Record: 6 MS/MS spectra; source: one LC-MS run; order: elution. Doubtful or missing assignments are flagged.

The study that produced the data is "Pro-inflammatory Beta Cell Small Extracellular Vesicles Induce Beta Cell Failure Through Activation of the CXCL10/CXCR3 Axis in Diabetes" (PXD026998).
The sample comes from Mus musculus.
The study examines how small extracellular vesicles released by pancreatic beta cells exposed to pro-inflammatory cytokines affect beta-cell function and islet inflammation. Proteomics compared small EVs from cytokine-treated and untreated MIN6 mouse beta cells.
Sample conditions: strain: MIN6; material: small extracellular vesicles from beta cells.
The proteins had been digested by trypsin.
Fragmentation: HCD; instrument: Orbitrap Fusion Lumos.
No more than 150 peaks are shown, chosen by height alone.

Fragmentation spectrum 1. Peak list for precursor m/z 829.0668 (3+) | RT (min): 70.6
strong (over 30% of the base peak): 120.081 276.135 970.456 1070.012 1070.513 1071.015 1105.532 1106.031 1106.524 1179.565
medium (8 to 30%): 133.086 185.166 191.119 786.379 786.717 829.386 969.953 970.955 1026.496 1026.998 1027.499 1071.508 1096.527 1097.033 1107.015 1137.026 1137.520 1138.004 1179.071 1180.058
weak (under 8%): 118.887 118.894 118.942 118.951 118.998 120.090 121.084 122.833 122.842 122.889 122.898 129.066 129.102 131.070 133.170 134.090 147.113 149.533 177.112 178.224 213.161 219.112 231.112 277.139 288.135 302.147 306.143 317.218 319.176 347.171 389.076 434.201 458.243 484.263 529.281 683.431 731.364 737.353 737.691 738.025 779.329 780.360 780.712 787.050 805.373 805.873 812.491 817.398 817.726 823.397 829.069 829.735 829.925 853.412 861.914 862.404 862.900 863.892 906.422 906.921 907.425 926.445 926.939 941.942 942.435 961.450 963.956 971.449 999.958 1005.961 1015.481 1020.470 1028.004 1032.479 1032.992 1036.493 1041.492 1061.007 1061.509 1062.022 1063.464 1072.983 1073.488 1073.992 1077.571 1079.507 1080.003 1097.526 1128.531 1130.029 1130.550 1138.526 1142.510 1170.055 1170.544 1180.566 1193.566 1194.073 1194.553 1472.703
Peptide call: GAFASLSELHCDKLHVDPENFR
Conf.: good, 90%
PTMs: none
Matched intensity: 73%
Precursor neutral mass: 2484.179 Da
Fragment matches: Imm-F 120.08 | Imm-F iso1 121.08 | b2 129.07 | internal AF 219.11 | b3 276.14 | b3 iso1 277.14 | internal FAS-H2O 288.14 | internal FAS 306.14 | a4 319.18 | b4 347.17 | b5 434.20 | b6-H2O 529.28 | y19³⁺ 737.35 | y19³⁺ iso1 737.69 | y19³⁺ iso2 738.03 | y20³⁺ 786.38 | y20³⁺ iso1 786.72 | y20³⁺ iso2 787.05 | y13²⁺ 805.37 | y13²⁺ iso1 805.87 | parent-NH3³⁺ 823.40 | parent³⁺ 829.07 | y14-NH3²⁺ 853.41 | y14²⁺ 861.91 | y15²⁺ 926.45 | y15²⁺ iso1 926.94 | y16-NH3²⁺ 961.45 | y16²⁺ 969.95 | y16²⁺ iso1 970.46 | y16²⁺ iso2 970.96 | y16²⁺ iso3 971.45 | y17²⁺ 1026.50 | y17²⁺ iso1 1027.00 | y17²⁺ iso2 1027.50 | y17²⁺ iso3 1028.00 | y18-H2O²⁺ 1061.01 | y18-H2O²⁺ iso1 1061.51 | y18²⁺ 1070.01 | y18²⁺ iso1 1070.51 | y18²⁺ iso2 1071.02 | y18²⁺ iso3 1071.51 | y19-H2O²⁺ 1096.53 | y19-H2O²⁺ iso1 1097.03 | y19-H2O²⁺ iso2 1097.53 | y19²⁺ 1105.53 | y19²⁺ iso1 1106.03 | y19²⁺ iso2 1106.52 | y20-H2O²⁺ 1170.06 | y20²⁺ 1179.07 | y20²⁺ iso1 1179.57 | y20²⁺ iso2 1180.06 | y20²⁺ iso3 1180.57 | b14 1472.70

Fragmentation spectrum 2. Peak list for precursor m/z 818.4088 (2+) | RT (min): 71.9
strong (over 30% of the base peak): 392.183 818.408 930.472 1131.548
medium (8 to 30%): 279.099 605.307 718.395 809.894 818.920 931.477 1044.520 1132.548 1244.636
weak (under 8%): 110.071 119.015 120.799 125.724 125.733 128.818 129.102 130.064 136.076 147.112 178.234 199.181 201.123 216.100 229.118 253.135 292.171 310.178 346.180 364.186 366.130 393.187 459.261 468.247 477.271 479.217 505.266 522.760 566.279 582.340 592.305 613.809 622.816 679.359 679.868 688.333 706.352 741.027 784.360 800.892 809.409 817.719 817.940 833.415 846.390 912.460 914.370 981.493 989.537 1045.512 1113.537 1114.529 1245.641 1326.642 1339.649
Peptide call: YDLISNPDIHGTYK
Conf.: firm, 99%
PTMs: none
Matched intensity: 82%
Precursor neutral mass: 1634.803 Da
Fragment matches: Imm-H 110.07 | y1-H2O 129.10 | Imm-Y 136.08 | y1 147.11 | internal IS 201.12 | internal DL 229.12 | b2 279.10 | y2 310.18 | a3 364.19 | b3 392.18 | b3 iso1 393.19 | y4 468.25 | a4 477.27 | b4 505.27 | y9²⁺ 522.76 | y10²⁺ 566.28 | b5 592.31 | y5 605.31 | y11-H2O²⁺ 613.81 | y11²⁺ 622.82 | y12²⁺ 679.36 | b6-H2O 688.33 | b6 706.35 | y6 718.40 | parent-H2O²⁺ 809.41 | parent-NH3²⁺ 809.89 | parent²⁺ 818.41 | y7 833.42 | y8-H2O 912.46 | y8 930.47 | y8 iso1 931.48 | y9 1044.52 | y10-H2O 1113.54 | y10 1131.55 | y10 iso1 1132.55 | y11 1244.64 | y11 iso1 1245.64 | b12 1326.64

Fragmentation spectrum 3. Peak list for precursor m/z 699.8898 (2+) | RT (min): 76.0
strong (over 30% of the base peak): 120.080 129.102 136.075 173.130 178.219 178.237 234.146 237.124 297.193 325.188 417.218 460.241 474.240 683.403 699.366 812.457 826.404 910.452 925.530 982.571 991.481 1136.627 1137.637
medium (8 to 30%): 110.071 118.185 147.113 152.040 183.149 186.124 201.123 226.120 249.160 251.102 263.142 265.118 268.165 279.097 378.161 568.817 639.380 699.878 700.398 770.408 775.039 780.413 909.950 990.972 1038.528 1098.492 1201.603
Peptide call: TGKPLSVELGPGIM
Conf.: fair, 80%
Precursor neutral mass: 1397.765 Da
Fragment matches: y2 263.14 | internal LGP 268.17 | internal LGPG 325.19 | y4 417.22 | y5 474.24 | b12²⁺ 568.82 | b7 683.40 | b8 812.46 | b9 925.53 | b10 982.57 | b12 1136.63 | b12 iso1 1137.64

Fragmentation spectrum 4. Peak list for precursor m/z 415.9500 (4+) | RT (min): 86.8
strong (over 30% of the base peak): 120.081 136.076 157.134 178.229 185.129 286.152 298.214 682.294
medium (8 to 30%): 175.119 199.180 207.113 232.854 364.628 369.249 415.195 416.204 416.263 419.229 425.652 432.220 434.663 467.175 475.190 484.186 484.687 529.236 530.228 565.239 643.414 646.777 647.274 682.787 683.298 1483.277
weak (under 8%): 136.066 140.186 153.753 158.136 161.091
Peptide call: ALLAYAFALAGNQER and an iron(III) ion in place of three protons (+52.911 Da), position not fixed by the fragments
Conf.: tentative, 40%
Precursor neutral mass: 1659.771 Da
Fragment matches: Imm-F 120.08 | Imm-Y 136.08 | a2 157.13 | a2 iso1 158.14 | y1 175.12 | b2 185.13 | b3 298.21 | b4 369.25 | internal LAYA 419.23 | y10²⁺ 565.24 | y11²⁺ 646.78 | y11²⁺ iso1 647.27 | y12²⁺ 682.29

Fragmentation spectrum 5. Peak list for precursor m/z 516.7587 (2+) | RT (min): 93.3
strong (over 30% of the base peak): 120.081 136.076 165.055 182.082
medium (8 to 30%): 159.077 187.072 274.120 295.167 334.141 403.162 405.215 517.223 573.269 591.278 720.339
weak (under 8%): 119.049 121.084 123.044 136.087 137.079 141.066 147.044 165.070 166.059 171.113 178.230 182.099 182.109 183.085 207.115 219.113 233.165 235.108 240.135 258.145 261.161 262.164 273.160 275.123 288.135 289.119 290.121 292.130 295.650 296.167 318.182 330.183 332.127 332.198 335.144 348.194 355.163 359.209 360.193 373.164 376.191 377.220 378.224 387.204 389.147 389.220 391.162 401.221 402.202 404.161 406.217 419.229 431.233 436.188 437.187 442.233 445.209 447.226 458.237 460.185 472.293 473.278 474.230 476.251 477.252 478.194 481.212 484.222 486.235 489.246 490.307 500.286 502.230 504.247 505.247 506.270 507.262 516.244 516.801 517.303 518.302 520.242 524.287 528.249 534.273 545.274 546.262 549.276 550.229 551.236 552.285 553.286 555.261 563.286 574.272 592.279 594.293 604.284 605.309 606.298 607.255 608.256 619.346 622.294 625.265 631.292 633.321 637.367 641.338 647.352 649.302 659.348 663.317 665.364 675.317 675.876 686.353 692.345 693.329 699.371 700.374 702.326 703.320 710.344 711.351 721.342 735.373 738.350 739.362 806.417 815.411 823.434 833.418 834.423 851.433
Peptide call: DAFLGSFLY
Conf.: firm, 99%
PTMs: none
Matched intensity: 62%
Precursor neutral mass: 1031.503 Da
Fragment matches: Imm-F 120.08 | Imm-F iso1 121.08 | Imm-Y 136.08 | Imm-Y iso1 137.08 | a2 159.08 | internal LG 171.11 | y1 182.08 | y1 iso1 183.09 | b2 187.07 | internal SF-CO 207.12 | internal AF 219.11 | internal FL-CO 233.17 | internal SF 235.11 | internal LGS-H2O 240.14 | internal LGS 258.15 | internal FL 261.16 | internal FL iso1 262.16 | internal GSF-H2O 274.12 | internal GSF-H2O iso1 275.12 | internal GSF 292.13 | y2 295.17 | y2 iso1 296.17 | internal FLG 318.18 | internal SFL-H2O 330.18 | internal AFL 332.20 | b3 334.14 | b3 iso1 335.14 | internal SFL 348.19 | internal AFLG 389.22 | internal FLGS 405.22 | internal FLGS iso1 406.22 | a4 419.23 | y3 442.23 | b4 447.23 | a5 476.25 | a5 iso1 477.25 | b5-H2O 486.24 | b5 504.25 | b5 iso1 505.25 | a6 563.29 | b6-H2O 573.27 | b6-H2O iso1 574.27 | b6 591.28 | b6 iso1 592.28 | y6 699.37 | y6 iso1 700.37 | b7-H2O 720.34 | b7-H2O iso1 721.34 | b7 738.35 | a8 823.43 | b8-H2O 833.42 | b8-H2O iso1 834.42 | b8 851.43

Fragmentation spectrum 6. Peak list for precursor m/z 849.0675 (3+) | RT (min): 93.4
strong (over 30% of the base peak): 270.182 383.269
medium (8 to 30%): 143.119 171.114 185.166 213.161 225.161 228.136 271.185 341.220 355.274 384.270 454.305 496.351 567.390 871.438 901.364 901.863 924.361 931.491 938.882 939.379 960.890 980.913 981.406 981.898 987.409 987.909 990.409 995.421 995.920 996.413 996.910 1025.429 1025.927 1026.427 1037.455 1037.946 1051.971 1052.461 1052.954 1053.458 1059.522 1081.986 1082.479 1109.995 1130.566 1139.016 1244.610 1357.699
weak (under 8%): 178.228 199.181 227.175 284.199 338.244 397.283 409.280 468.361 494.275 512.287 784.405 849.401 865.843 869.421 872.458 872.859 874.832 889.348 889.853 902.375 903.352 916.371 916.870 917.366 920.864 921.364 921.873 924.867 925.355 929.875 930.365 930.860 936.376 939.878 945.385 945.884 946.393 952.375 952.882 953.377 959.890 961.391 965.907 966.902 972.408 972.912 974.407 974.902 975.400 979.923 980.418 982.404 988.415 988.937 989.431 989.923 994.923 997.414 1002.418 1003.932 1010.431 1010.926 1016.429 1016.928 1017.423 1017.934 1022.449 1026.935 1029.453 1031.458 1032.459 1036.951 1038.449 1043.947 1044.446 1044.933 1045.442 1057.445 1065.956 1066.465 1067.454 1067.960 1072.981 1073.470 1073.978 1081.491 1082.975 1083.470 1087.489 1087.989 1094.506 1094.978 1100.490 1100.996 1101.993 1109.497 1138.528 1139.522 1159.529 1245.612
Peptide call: none found
Precursor neutral mass: 2544.181 Da